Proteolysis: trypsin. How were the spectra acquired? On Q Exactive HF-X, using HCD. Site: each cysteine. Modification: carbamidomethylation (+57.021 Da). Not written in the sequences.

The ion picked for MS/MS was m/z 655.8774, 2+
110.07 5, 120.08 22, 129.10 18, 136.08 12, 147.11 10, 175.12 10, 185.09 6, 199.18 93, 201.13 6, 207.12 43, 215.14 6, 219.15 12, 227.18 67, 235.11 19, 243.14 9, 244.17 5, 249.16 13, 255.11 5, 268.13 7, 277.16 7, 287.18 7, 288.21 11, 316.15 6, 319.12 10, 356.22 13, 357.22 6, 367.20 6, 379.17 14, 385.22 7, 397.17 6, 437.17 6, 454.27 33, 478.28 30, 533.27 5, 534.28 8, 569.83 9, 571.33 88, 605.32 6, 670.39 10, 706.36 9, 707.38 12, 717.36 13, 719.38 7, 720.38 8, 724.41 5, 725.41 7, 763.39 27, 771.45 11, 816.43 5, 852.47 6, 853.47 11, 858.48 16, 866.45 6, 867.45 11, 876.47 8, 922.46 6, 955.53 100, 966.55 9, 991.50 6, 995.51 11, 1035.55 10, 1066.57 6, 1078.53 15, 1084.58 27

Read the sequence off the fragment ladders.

The precursor ion at m/z 655.8774 carries charge 2+, so its neutral mass is 1309.740 Da.

y ions in order from the C-terminus, measured from water plus a proton (19.018):
y1 175.12: +156.10 = R
y2 288.21: +113.09 = L/I
y? 571.33: +283.12 = perhaps P + W (order unknown)
y? 670.39: +99.06 = V
y? 771.45: +101.06 = T
y? 858.48: +87.03 = S
y? 955.53: +97.05 = P
y? 1084.58: +129.05 = E
Interval from the last y ion to the full peptide (MH+): 226.17 = perhaps L/I + L/I

b ladder, read from the N-terminal end, beginning with a proton (1.007):
b2 227.18: +226.17 = perhaps L/I + L/I
b3 356.22: +129.04 = E

Putting the steps together: [226.17]EPSTV[283.12]LR. This is not a full sequence. Read L as L or I.

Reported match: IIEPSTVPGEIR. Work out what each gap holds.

II accounts for the 226.17 gap (calc. 226.168).
PGE accounts for the 283.12 gap (calc. 283.117).
The peptide's calculated mass is 1309.724 Da.

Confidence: high, 99%
Identified fragments: 955.53 is y9 | 199.18 is a2 | 571.33 is y5 | 227.18 is b2 | 478.28 is y9²⁺ | 1084.58 is y10 | 858.48 is y8 | 356.22 is b3 | 771.45 is y7 | 288.21 is y2 | 175.12 is y1 | 670.39 is y6 | 243.14 is int. IE | 534.28 is y10-NH3²⁺ | 385.22 is int. PSTV | 215.14 is int. IE-CO | 185.09 is int. PS | 1066.57 is y10-H2O | 201.13 is int. TV